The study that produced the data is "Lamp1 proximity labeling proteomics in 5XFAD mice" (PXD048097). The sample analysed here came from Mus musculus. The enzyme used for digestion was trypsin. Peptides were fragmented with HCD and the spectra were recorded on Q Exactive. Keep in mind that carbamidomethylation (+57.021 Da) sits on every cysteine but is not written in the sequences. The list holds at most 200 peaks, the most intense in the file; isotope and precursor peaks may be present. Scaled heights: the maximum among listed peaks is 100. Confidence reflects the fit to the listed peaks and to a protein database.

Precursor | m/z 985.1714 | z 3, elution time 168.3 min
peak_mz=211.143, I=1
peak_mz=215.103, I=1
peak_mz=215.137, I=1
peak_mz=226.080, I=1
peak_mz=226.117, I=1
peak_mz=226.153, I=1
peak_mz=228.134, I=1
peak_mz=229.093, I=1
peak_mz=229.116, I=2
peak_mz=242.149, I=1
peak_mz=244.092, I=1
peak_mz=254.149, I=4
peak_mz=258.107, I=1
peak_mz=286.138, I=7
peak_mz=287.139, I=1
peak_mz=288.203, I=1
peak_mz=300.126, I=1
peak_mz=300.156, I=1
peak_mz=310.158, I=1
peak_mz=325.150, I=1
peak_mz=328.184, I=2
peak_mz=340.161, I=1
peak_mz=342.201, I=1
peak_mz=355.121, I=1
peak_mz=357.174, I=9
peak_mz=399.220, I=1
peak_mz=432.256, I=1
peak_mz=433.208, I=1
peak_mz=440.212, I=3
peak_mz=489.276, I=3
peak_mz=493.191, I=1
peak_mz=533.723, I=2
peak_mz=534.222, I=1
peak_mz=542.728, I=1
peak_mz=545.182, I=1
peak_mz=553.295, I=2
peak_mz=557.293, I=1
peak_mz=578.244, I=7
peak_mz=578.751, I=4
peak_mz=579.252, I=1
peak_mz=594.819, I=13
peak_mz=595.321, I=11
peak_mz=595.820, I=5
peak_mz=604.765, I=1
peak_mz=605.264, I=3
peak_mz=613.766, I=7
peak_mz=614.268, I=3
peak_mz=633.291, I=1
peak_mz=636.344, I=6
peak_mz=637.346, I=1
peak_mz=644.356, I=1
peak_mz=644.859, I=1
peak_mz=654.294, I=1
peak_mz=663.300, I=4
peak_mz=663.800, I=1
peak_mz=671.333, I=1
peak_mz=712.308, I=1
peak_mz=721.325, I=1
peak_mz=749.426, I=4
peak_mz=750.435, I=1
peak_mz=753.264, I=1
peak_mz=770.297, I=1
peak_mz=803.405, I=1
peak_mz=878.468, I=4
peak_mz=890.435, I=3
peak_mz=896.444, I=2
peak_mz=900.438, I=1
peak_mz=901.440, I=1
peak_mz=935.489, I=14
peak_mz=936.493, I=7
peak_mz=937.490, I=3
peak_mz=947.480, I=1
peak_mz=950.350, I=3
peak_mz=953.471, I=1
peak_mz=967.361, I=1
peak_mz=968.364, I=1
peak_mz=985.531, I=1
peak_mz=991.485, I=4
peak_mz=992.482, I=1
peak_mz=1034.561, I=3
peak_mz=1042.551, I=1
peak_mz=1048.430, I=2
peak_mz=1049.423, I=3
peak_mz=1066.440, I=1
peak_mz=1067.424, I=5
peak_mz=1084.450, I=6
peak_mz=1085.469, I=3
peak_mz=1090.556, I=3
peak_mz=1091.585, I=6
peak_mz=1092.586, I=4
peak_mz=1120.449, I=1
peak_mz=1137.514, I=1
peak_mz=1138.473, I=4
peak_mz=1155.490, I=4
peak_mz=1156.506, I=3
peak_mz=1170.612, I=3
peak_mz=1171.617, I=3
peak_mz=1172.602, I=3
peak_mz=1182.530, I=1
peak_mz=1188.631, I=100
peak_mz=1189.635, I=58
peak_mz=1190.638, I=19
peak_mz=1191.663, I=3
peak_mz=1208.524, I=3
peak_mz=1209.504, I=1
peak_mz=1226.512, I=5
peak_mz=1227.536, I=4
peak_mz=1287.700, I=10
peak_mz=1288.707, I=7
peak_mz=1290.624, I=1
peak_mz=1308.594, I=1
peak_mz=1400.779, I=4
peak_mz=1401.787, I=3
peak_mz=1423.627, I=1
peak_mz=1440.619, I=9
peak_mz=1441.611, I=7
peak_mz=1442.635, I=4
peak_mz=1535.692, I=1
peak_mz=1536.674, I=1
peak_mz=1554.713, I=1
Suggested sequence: ENEDGPQNTVAAVDLLVPGVGELFGGSLR (0.99)
Mods: none
Calculated monoisotopic mass: 2952.4829 Da
Precursor mass error: +3.2 ppm
Matched intensity: 77%
Bond coverage: 19 of 28
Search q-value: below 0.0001
From protein: Asparaginyl-tRNA synthetase (Nars2, Q8BGV0)
Residues: 380-408
Taxon: Mus musculus
Observed mass: 2952.492 Da
Order not shown by the fragments: E1-N2, E3-G5, P6-Q7, N8-V10, V13-D14, G26-S27, L28-R29
Peak annotations: 215.103 is VD internal, 226.080 is b2-H2O+, 226.117 is PQ internal, 229.116 is DL internal, 242.149 is VAA internal, 244.092 is b2+, 254.149 is VPG internal, 286.138 is AVD internal, 287.139 is AVD internal 13C, 288.203 is y2+, 300.156 is GEL internal, 328.184 is VDL internal, 340.161 is PQN internal, 342.201 is DLL internal, 355.121 is b3-H2O+, 357.174 is AAVD internal, 399.220 is AVDL internal, 432.256 is y4+, 440.212 is PGVGE internal, 489.276 is y5+, 545.182 is b5+, 553.295 is PGVGEL internal, 594.819 is y12++, 595.321 is y12++ 13C, 595.820 is y12++ 13C2, 636.344 is y6+, 637.346 is y6+ 13C, 644.356 is y13++, 644.859 is y13++ 13C, 749.426 is y7+, 750.435 is y7+ 13C, 753.264 is b7-NH3+, 770.297 is b7+, 878.468 is y8+, 935.489 is y9+, 936.493 is y9+ 13C, 937.490 is y9+ 13C2, 968.364 is b9-NH3+, 1034.561 is y10+, 1066.440 is b10-H2O+, 1067.424 is b10-NH3+, 1084.450 is b10+, 1091.585 is y11+, 1092.586 is y11+ 13C, 1155.490 is b11+, 1170.612 is y12-H2O+, 1171.617 is y12-H2O+ 13C, 1188.631 is y12+, 1189.635 is y12+ 13C, 1190.638 is y12+ 13C2, 1209.504 is b12-NH3+, 1226.512 is b12+, 1287.700 is y13+, 1288.707 is y13+ 13C, 1400.779 is y14+, 1401.787 is y14+ 13C, 1440.619 is b14+, 1441.611 is b14+ 13C, 1535.692 is b15-H2O+, 1536.674 is b15-NH3+